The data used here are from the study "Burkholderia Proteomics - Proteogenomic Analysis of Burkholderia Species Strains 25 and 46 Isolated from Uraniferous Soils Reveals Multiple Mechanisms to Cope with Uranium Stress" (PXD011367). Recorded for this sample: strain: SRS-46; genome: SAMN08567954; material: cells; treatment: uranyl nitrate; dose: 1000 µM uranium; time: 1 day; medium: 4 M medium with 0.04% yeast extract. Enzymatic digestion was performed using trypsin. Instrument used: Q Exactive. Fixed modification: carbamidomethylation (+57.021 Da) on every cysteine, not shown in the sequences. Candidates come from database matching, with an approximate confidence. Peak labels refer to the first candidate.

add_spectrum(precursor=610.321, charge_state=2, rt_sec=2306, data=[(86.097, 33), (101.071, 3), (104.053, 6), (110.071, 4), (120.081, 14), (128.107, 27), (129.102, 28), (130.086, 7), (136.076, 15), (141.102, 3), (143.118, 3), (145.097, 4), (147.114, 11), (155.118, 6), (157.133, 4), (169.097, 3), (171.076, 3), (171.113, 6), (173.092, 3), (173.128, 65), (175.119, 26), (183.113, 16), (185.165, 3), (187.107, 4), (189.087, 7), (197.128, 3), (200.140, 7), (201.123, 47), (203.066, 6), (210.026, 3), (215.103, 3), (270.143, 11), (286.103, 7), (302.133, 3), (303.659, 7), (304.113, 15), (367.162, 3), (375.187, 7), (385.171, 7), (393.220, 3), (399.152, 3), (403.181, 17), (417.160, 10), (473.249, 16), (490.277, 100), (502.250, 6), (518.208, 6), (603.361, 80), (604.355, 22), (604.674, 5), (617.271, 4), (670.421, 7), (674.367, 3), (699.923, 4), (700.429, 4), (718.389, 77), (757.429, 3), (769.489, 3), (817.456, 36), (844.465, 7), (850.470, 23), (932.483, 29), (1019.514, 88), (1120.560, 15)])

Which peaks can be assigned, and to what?
y1 at 175.119, y3 at 393.220, y4 at 490.277, y5 at 603.361, y6 at 718.389, y7 at 817.456, y8 at 932.483, y9 at 1019.514, y10 at 1120.560, b2 at 201.123, b4 at 403.181, b5 at 502.250, b6 at 617.271, y4-NH3 at 473.249, b2-H2O at 183.113, b3-H2O at 270.143, b4-H2O at 385.171, a2 at 173.128, a4 at 375.187, int PA-CO at 141.102, int PA at 169.097, int TS-H2O at 171.076, int DV-CO at 187.107, int TS at 189.087, int SD at 203.066, int DV at 215.103, int TSD-H2O at 286.103, int SDV at 302.133, int TSD at 304.113, int SDVD at 417.160, immonium L/I at 86.097, immonium F at 120.081

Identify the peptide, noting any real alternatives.
VTSDVDIPAFR, probability 99%